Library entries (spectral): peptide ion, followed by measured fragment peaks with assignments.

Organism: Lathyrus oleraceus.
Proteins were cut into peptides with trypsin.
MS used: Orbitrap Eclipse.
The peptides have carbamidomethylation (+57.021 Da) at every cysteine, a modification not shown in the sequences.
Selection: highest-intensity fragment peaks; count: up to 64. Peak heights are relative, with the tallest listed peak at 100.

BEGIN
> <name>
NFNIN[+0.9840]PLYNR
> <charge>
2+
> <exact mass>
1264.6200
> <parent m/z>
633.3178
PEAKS
mz[101.0706] = 2
mz[120.0806] = 14 <imm(F)>
mz[129.1019] = 7
mz[130.0646] = 3
mz[136.0754] = 14 <imm(Y)>
mz[142.1226] = 4
mz[143.1182] = 2
mz[175.0865] = 4
mz[175.1189] = 5 <y1>
mz[187.1439] = 10
mz[197.1283] = 2
mz[200.1392] = 4 <int NI-CO>
mz[201.1231] = 3
mz[215.1389] = 6
mz[216.0976] = 2
mz[217.0974] = 6
mz[226.1185] = 2
mz[228.1341] = 2 <int NI>
mz[232.1404] = 11
mz[234.1237] = 29 <a2>
mz[245.0923] = 6 <b2-NH3>
mz[262.1186] = 23 <b2>
mz[284.1609] = 3
mz[285.1582] = 2
mz[292.1293] = 3
mz[294.1814] = 3
mz[299.1244] = 2
mz[331.6850] = 2 <y5(2+)>
mz[342.1094] = 3
mz[359.1358] = 4 <b3-NH3>
mz[376.1618] = 13 <b3>
mz[409.2089] = 2
mz[434.1996] = 5
mz[452.2260] = 4 <y3>
mz[489.2456] = 2 <b4>
mz[539.2562] = 2
mz[594.2303] = 12
mz[624.3096] = 2 <parent-H2O(2+)>
mz[645.3365] = 4 <y5-NH3>
mz[651.3392] = 2
mz[662.3621] = 100 <y5>
mz[707.3146] = 12
mz[714.3768] = 4
mz[746.4116] = 2
mz[749.3572] = 2
mz[766.3623] = 4
mz[767.3650] = 6
mz[777.3885] = 25 <y6>
mz[778.3522] = 14
mz[853.4083] = 4
mz[854.4065] = 6
mz[855.4368] = 3
mz[864.4384] = 3
mz[890.4711] = 12 <y7>
mz[891.4332] = 6
mz[937.4679] = 5
mz[987.4849] = 5 <y8-NH3>
mz[1004.5146] = 25 <y8>
mz[1005.4956] = 3
mz[1034.4822] = 3
mz[1050.4999] = 2
mz[1051.5112] = 13
mz[1152.5580] = 7
mz[1161.5673] = 4
END
Match confidence: firm, 99%

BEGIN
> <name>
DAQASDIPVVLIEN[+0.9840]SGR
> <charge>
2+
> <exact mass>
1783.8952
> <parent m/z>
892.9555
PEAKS
mz[101.0703] = 3 <imm(Q)>
mz[159.0757] = 4 <a2>
mz[175.1184] = 1 <y1>
mz[187.0708] = 4 <b2>
mz[200.1024] = 3 <int AQ>
mz[204.0972] = 2
mz[232.1401] = 1 <y2>
mz[256.0925] = 1 <int ASD-H2O>
mz[274.1032] = 2 <int ASD>
mz[296.1967] = 1 <int PVV>
mz[297.1190] = 2 <b3-H2O>
mz[299.1349] = 2
mz[315.1297] = 12 <b3>
mz[319.1722] = 32 <y3>
mz[359.1924] = 1
mz[367.1248] = 1
mz[368.1561] = 1 <b4-H2O>
mz[383.1927] = 1
mz[384.1516] = 3
mz[385.1355] = 2
mz[386.1671] = 13 <b4>
mz[387.1847] = 1 <int ASDI>
mz[402.1619] = 4 <int QASD>
mz[409.2808] = 2 <int IPVV>
mz[416.1890] = 1 <y4-H2O>
mz[434.1998] = 10 <y4>
mz[455.1888] = 2 <b5-H2O>
mz[473.1996] = 3 <b5>
mz[502.2154] = 2
mz[542.8030] = 1 <y10(2+)>
mz[552.2055] = 1
mz[553.1902] = 1
mz[563.2421] = 8 <y5>
mz[570.2161] = 6 <b6-H2O>
mz[571.2013] = 2 <b6-NH3>
mz[573.2515] = 1
mz[588.2266] = 10 <b6>
mz[666.2735] = 1
mz[673.3152] = 1 <a7>
mz[676.3267] = 7 <y6>
mz[683.2991] = 3 <b7-H2O>
mz[684.2866] = 2 <b7-NH3>
mz[701.3106] = 7 <b7>
mz[789.4106] = 11 <y7>
mz[888.4786] = 7 <y8>
mz[987.5475] = 2 <y9>
mz[1066.5890] = 1 <y10-H2O>
mz[1067.5691] = 1 <y10-NH3>
mz[1084.5997] = 100 <y10>
mz[1197.6842] = 11 <y11>
mz[1312.7113] = 10 <y12>
mz[1399.7418] = 15 <y13>
mz[1470.7787] = 8 <y14>
END
Match confidence: firm, 99%

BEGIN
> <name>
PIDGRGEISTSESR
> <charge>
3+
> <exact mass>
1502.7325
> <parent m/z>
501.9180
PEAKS
mz[129.1020] = 8
mz[130.0859] = 4
mz[136.0756] = 5
mz[147.1128] = 5
mz[175.1191] = 6 <y1>
mz[183.1492] = 21 <a2>
mz[199.0711] = 2
mz[201.1235] = 3 <int IS>
mz[211.1440] = 2 <b2>
mz[215.0815] = 4
mz[226.0825] = 13
mz[229.1185] = 3 <int ID>
mz[244.0930] = 15
mz[244.1660] = 6
mz[262.1511] = 11 <y2>
mz[280.1662] = 2
mz[294.1460] = 7
mz[298.1065] = 3
mz[311.1717] = 11
mz[339.1665] = 8
mz[355.2089] = 10
mz[357.1778] = 5
mz[363.1826] = 4 <b7(2+)>
mz[393.2137] = 6
mz[411.2234] = 3
mz[414.2346] = 3
mz[419.2078] = 24
mz[438.2350] = 3
mz[446.2389] = 4
mz[446.4904] = 5
mz[449.2389] = 2
mz[449.4898] = 4
mz[452.7674] = 3
mz[453.7421] = 3
mz[453.9923] = 4
mz[461.7719] = 13
mz[466.2405] = 2
mz[474.7794] = 5
mz[478.2261] = 5 <y4>
mz[483.7849] = 32
mz[484.2522] = 14
mz[530.2408] = 3
mz[548.2505] = 28
mz[554.2327] = 3
mz[579.2743] = 5 <y5>
mz[583.3199] = 20
mz[589.7921] = 35 <y11(2+)>
mz[628.3030] = 2
mz[629.2991] = 3
mz[638.2996] = 4 <y12-H2O(2+)>
mz[647.3089] = 100 <y12(2+)>
mz[659.4085] = 4
mz[666.3052] = 10 <y6>
mz[673.2903] = 9
mz[694.8398] = 3 <y13-H2O(2+)>
mz[696.4030] = 8
mz[703.8466] = 55 <y13(2+)>
mz[717.2929] = 2
mz[725.3582] = 5 <b7>
mz[760.4010] = 9
mz[775.3238] = 3
mz[779.3894] = 3 <y7>
mz[965.4498] = 4 <y9>
mz[1032.4558] = 3
END
Match confidence: firm, 99%